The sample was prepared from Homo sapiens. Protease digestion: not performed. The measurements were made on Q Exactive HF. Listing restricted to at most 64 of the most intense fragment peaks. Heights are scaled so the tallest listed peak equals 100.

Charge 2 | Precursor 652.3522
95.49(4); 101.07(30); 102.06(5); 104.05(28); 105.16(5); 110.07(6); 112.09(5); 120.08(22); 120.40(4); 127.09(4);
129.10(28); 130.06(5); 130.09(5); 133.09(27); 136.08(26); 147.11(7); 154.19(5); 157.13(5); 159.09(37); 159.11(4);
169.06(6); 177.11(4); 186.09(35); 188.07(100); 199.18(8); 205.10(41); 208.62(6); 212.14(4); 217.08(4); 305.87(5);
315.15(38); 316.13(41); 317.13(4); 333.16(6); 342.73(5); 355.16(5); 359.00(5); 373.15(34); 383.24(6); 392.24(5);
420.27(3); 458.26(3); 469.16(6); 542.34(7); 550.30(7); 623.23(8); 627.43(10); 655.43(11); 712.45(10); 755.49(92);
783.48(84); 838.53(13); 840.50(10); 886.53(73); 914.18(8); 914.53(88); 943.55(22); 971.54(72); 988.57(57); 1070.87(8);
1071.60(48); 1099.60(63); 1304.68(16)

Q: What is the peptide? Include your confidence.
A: RVKSALGAMGQW
Confidence: 0.99

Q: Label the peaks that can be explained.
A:
y1	205.10
y2	333.16
b5	542.34
b6	655.43
b7	712.45
b8	783.48
b8²⁺	392.24
b9	914.53
b10	971.54
b11	1099.60
b11²⁺	550.30
y2-H2O	315.15
y2-NH3	316.13
y3-NH3	373.15
b8-H2O²⁺	383.24
a6	627.43
a8	755.49
a9	886.53
a10	943.55
a11	1071.60
internal GQ	186.09
internal MGQ	317.13
imm Q	101.07
imm M	104.05
imm R-NH3	112.09
imm W	159.09

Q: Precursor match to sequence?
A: The calculated value is m/z 652.3506, and the resulting error is +2.4 ppm.

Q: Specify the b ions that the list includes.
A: b5, b6, b7, b8, b9, b10 and b11.

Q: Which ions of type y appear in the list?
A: y1 and y2.